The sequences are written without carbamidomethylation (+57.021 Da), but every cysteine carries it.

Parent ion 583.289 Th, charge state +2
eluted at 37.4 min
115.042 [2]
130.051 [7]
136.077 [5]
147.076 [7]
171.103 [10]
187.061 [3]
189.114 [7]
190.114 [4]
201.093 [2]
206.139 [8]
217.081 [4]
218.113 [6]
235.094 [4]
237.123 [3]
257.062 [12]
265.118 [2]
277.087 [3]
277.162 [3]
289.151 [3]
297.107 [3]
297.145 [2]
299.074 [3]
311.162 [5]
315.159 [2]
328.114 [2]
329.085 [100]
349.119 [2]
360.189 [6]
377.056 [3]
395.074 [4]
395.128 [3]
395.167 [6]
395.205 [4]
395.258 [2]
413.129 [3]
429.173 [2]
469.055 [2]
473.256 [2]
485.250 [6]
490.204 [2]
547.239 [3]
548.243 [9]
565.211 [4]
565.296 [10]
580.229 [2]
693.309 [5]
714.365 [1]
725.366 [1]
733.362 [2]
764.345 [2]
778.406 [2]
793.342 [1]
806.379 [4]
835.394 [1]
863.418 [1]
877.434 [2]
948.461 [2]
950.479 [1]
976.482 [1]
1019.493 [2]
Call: YTDEALIAAAQ (99%)
Chemical formula: C51H80N12O19; Theoretical neutral mass: 1164.5663 Da; Cleavages seen: 7 of 10; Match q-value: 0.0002; Observed mass: 1164.563 Da; Peptide ends: one end was not made by the enzyme
Annotated peaks:
y1-NH3+	130.05
imm(Y)	136.08
y1+	147.08
y2+	218.11
a2+	237.12
b2+	265.12
y3+	289.15
y4+	360.19
b5+	580.23
b6+	693.31
b7+	806.38
b8+	877.43
b9+	948.46
b10+	1019.49

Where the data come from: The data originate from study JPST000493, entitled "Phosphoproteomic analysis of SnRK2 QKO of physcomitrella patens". Recorded for this sample: organism: Physcomitrella patens. The digest was prepared with trypsin. Spectra from TripleTOF 5600.